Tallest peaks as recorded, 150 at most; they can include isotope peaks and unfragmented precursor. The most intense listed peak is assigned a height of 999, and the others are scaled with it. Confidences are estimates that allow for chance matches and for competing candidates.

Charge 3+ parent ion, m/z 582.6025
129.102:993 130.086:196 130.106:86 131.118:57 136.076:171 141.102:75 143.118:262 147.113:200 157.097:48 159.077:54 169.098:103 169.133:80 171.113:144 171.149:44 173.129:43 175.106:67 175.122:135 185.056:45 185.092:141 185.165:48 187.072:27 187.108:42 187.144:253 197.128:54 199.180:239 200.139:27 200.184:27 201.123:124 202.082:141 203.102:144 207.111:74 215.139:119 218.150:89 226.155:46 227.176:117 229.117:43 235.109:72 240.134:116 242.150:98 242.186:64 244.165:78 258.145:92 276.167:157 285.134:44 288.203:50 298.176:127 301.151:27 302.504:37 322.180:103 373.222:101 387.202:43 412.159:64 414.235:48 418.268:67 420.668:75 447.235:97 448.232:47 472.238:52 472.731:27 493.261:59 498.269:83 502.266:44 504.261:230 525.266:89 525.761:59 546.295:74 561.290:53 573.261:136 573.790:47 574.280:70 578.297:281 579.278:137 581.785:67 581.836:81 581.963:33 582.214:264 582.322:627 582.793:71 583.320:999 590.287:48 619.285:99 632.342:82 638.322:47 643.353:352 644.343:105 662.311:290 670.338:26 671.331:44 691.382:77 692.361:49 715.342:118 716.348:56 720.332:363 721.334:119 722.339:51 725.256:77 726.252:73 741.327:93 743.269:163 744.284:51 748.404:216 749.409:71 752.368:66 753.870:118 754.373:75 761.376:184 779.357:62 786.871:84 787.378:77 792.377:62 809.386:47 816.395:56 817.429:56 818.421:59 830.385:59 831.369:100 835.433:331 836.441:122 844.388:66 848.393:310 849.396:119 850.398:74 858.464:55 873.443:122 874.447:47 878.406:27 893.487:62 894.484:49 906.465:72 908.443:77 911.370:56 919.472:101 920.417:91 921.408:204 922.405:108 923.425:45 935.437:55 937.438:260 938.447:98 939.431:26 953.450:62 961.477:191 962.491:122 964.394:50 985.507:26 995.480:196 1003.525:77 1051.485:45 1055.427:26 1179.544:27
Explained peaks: 147.113: y1, 218.150: y2, 418.268: y4, 578.297: y5, 691.382: y6, 748.404: y7, 835.433: y8, 906.465: y9, 1003.525: y10, 502.266: y10++, 202.082: b2, 420.668: b8++, 911.370: b9, 1055.427: b11, 129.102: y1-H2O, 130.086: y1-NH3, 200.139: y2-H2O, 201.123: y2-NH3, 817.429: y8-H2O, 985.507: y10-H2O, 493.261: y10-H2O++, 185.056: b2-NH3, 412.159: b8-NH3++, 130.106: y1-H2O 13C, 749.409: y7 13C, 836.441: y8 13C
Leading candidate: SNMGHSEPASGLC[+57.0215]SIAK
P(correct): 99%
PTMs: carbamidomethylation on C13; Formula: C70H116N22O26S2; Theoretical neutral mass: 1744.7873 Da; Precursor mass error: -0.9 ppm; Explained intensity: 21%; Cleavages seen: 10 of 16; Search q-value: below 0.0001; Protein: Fatty acid synthase (100121447, A0A7M7GC03); Location: 353-369; Organism: Nasonia vitripennis; Observed mass: 1744.786 Da; Order not fixed by the main ion series: S1-N2, M3-E7, S14-I15
Probable second peptide in the scan: AVSFVGSDQAGK/2 at m/z 583.30, with 171.113: b2, 258.145: b3, 662.311: y7, 761.376: y8, 908.443: y9, 995.480: y10

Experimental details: The sample under study is from Nasonia vitripennis. Digestion enzyme: trypsin. The peptides were measured on Q Exactive HF.